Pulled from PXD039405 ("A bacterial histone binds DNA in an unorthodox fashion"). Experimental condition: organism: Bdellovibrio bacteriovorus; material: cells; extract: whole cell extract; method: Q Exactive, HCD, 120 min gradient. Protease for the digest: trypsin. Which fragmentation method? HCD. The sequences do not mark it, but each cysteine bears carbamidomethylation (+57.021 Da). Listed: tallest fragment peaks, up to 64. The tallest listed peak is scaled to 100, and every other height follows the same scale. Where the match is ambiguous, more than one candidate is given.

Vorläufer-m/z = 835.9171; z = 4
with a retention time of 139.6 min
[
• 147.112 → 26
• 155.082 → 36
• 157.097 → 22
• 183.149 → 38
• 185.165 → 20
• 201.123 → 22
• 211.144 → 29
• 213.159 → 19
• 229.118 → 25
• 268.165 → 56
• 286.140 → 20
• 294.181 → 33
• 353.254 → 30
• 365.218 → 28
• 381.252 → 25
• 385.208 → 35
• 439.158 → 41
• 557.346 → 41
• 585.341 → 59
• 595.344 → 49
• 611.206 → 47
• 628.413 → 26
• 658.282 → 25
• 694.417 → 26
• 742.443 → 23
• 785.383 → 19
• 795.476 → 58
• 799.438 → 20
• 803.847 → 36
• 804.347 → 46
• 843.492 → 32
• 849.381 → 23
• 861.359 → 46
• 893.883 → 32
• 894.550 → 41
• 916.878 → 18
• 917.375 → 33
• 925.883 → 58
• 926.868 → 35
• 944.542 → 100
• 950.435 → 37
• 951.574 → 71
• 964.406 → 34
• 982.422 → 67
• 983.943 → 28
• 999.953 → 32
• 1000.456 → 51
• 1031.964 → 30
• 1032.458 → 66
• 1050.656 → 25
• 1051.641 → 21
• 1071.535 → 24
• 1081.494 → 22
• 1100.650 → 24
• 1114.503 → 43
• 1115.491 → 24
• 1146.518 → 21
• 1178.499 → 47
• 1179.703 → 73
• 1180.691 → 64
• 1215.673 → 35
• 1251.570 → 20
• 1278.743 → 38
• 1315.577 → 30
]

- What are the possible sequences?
  GPLIGFPIVGVEVVLEDGAYHDVDSSYM[Oxidation]AFK
Certainty: near certain
Could also be: none

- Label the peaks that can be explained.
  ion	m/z
y1	147.112
y2	294.181
y3	365.218
y7	849.381
y8	964.406
y10	1178.499
y11	1315.577
y11++	658.282
y14++	803.847
y15++	861.359
y16++	925.883
y17++	982.422
y18++	1031.964
y19++	1081.494
b2	155.082
b3	268.165
b4	381.252
b6	585.341
b8	795.476
b9	894.550
b10	951.574
b13	1278.743
y7-CH4SO	785.383
y10-CH4SO	1114.503
y11-CH4SO	1251.570
y16-CH4SO++	893.883
y16-H2O++	916.878
y16-NH3++	917.375
y18-CH4SO++	999.953
a4	353.254
a6	557.346
int VG	157.097
int PL-CO	183.149
int IV-CO	185.165
int VE-CO	201.123
int PL	211.144
int IV	213.159
int VE	229.118
int GVE	286.140
int VGVE	385.208
int PIVGVE	595.344
y14++ 13C	804.347
y18-CH4SO++ 13C	1000.456
y18++ 13C	1032.458